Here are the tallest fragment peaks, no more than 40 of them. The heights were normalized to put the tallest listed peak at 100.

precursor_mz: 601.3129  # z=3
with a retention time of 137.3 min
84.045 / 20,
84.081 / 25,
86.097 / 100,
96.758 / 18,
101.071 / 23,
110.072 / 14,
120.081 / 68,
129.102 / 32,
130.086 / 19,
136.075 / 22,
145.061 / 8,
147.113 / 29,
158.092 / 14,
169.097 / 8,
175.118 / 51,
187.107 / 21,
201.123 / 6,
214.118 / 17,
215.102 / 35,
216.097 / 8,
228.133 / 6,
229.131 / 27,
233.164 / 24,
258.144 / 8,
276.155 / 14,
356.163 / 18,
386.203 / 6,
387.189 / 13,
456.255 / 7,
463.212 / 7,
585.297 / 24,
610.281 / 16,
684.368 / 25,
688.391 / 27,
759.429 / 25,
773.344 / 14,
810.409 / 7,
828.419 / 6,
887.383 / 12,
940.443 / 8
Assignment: ARIDEVSGSQAGLLEEK
Certainty: 0.99
Other candidates: none close
PTMs: none; Calculated mass: 1800.9218 Da; Explained intensity: 49%; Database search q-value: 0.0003; Protein match: Thioredoxin-like protein 1 (TRIADDRAFT_30625, B3S7S6); Precursor neutral mass: 1800.917 Da; Residues whose order the peaks leave open: A1-D4, S9-Q10, G12-E15
Matched peaks: y1 +K at 147.113; y2 +E at 276.155; y6 at 688.391; y7 +A at 759.429; b4 at 456.255; b5 +E at 585.297; b6 +V at 684.368; b7(2+) +S at 386.203; b8 +G at 828.419; y1-18 at 129.102; y1-17 at 130.086; y2-18 at 258.144; y3-18 at 387.189; b8-18 at 810.409; E-18 immonium at 84.045; K-17 immonium at 84.081; L/I immonium at 86.097; Q immonium at 101.071

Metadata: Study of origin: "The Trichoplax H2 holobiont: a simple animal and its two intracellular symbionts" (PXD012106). The origin of the sample is Trichoplax sp. H2. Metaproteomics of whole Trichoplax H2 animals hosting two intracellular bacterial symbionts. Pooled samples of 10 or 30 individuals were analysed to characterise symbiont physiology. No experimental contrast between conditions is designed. Recorded for this sample: material: whole animals. Protease for the digest: trypsin. The measurements used Q Exactive as the mass spectrometer and HCD for fragmentation.